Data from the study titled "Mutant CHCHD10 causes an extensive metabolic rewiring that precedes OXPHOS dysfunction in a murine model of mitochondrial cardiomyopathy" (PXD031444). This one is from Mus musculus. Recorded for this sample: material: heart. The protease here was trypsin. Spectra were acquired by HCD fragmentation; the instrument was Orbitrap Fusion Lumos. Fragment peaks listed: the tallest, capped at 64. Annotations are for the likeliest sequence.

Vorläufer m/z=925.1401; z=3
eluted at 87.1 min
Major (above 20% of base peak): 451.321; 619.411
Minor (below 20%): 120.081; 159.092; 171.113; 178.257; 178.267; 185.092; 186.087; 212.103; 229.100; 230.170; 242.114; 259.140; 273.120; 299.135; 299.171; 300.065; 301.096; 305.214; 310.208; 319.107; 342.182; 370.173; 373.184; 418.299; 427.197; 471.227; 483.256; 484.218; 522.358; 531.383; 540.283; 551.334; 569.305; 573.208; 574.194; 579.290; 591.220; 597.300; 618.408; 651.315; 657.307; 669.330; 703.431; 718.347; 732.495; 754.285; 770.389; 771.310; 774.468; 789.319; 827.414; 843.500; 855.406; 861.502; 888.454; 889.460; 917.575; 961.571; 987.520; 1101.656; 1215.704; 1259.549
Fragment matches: immonium W at 159.092 | int(IG) at 171.113 | int(PS) at 185.092 | int(GQ) at 186.087 | int(NP) at 212.103 | int(PM) at 229.100 | int(GPS) at 242.114 | int(TGN) at 273.120 | int(GGPS) at 299.135 | int(GQL) at 299.171 | b3-H2O at 301.096 | intact tag at 305.214 | y3^2 at 310.208 | b3 at 319.107 | int(TGNP) at 370.173 | y1 at 451.321 | int(PMLE) at 471.227 | int(PSGQL) at 483.256 | y2 at 522.358 | int(PTPML) at 540.283 | y8^2 at 551.334 | b6-H2O at 573.208 | b6-NH3 at 574.194 | b6 at 591.220 | y3 at 619.411 | int(PMLEW) at 657.307 | int(PTPMLE) at 669.330 | y4 at 732.495 | int(PMLEWI) at 770.389 | b8-H2O at 771.310 | b8 at 789.319 | y6 at 917.575 | y8 at 1101.656 | y10 at 1215.704 | b12 at 1259.549
Likeliest peptide: C[Carbamidomethyl]SATGNPTPMLEWIGGPSGQLPAK[TMTpro]
Probability: 90%
Modifications: carbamidomethylation on C1 and a TMTpro tag on K24; Formula: C115[13C]7H194N30[15N]2O37S2; Calculated monoisotopic mass: 2772.3900 Da; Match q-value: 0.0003; From protein: Basement membrane-specific heparan sulfate proteoglycan core protein (Hspg2, Q05793); Location: 1886-1909; Taxon: Mus musculus